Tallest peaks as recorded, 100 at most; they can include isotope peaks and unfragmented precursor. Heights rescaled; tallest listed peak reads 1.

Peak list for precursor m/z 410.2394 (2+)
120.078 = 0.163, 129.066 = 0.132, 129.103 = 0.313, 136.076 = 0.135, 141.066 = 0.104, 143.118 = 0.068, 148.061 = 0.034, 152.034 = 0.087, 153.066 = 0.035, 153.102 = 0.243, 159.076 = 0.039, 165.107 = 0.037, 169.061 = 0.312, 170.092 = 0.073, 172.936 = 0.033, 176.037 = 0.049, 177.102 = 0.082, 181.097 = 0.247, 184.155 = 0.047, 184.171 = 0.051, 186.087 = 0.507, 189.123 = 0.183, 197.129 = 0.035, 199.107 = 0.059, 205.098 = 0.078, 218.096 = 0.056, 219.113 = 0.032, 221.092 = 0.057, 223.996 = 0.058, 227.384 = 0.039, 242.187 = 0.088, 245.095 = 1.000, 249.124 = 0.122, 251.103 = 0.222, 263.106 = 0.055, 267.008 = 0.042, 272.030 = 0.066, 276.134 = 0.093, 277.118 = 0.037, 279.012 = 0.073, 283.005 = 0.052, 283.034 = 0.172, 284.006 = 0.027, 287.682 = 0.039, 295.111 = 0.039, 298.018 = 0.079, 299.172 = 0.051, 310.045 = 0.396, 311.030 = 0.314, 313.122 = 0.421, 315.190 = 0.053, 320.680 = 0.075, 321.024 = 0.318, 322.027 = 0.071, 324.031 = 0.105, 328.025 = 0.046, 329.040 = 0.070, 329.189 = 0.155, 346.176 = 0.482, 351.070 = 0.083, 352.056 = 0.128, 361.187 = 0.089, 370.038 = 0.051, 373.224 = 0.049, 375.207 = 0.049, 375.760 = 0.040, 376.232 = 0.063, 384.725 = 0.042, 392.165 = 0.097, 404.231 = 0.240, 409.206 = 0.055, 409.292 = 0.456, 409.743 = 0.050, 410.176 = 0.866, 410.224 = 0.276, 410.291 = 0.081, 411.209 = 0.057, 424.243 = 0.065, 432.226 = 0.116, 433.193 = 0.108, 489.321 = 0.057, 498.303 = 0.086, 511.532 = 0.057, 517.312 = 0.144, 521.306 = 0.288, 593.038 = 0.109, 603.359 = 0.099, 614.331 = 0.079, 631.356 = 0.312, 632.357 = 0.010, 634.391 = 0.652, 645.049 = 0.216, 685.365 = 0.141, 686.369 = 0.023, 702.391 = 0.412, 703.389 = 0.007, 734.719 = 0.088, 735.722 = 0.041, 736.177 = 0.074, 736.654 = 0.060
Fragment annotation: b(2)-NH3+ at 169.061, b(2)+ at 186.087, y(2)+ at 189.123, internal GFA at 276.134, b(3)+ at 299.172, internal KGFA at 404.231, y(5)+ at 521.306, a(6)+ at 603.359, b(6)-NH3+ at 614.331, b(6)+ at 631.356, b(6)+ 13C at 632.357, y(6)+ at 634.391, b(7)-NH3+ at 685.365, b(7)-NH3+ 13C at 686.369, b(7)+ at 702.391, b(7)+ 13C at 703.389
Sequence: GQLKGFAV
Match confidence: very likely
Lower-ranked matches: none
Chemical formula: C38H62N10O10
Precursor mass error: -1.0 ppm
Share of listed intensity explained: 24%
Backbone bonds with an ion: 4 of 7
Source protein: Ribonucleoprotein PTB-binding 1 (RAVER1, Q8IY67)
Location: 259-266
Protein's organism: Homo sapiens
Observed mass: 818.464 Da
Order not fixed by the main ion series: G1-Q2, K4-F6

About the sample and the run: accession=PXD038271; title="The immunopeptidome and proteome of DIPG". Derived from Homo sapiens. The peptides were not produced by a protease digestion step.